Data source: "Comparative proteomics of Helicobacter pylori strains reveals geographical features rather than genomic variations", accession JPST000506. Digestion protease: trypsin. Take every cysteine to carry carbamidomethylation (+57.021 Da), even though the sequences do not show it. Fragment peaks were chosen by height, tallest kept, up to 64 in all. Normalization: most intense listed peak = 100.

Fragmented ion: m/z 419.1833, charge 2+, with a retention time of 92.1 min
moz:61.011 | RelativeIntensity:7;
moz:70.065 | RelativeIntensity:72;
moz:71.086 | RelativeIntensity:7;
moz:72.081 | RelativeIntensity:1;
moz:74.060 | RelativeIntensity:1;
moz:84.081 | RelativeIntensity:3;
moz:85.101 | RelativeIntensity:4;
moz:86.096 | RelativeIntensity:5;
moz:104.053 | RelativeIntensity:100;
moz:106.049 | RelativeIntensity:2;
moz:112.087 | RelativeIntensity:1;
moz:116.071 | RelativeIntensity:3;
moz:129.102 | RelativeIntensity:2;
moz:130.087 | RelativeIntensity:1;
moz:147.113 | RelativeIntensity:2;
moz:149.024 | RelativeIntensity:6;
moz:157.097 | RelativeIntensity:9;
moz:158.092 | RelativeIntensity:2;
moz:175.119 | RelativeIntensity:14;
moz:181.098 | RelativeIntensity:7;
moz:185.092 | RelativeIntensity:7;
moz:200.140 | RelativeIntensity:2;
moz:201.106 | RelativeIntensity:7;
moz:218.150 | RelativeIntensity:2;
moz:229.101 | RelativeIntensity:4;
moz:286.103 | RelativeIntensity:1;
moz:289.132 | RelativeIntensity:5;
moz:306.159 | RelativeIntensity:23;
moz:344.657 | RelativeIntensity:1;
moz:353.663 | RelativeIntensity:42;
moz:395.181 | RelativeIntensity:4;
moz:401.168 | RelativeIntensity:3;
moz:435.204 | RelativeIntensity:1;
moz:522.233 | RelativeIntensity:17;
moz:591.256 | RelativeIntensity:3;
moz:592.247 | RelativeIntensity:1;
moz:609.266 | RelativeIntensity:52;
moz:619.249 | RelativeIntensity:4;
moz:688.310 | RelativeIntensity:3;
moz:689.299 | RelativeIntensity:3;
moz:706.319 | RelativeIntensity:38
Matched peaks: y1 175.119 | y2 306.159 | y3 435.204 | y4 522.233 | y5 609.266 | y6 706.319 | y6++ 353.663 | b2 229.101 | y1-NH3 158.092 | y2-NH3 289.132 | y5-H2O 591.256 | y6-H2O 688.310 | y6-NH3 689.299 | y6-H2O++ 344.657 | a2 201.106 | internal-PS-CO 157.097 | internal-PS 185.092 | internal-PSSE 401.168 | immonium P 70.065 | immonium M 104.053 | immonium R-NH3 112.087
Interpretation: MPSSEMR 0.99
Modified residues: none; Molecular formula: C32H56N10O12S2; Calculated monoisotopic mass: 836.3521 Da; Bond coverage: 6 of 6; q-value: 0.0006; From protein: Large ribosomal subunit protein uL2 (rplB, P56030); Measured neutral mass: 836.352 Da; Order taken from the database: none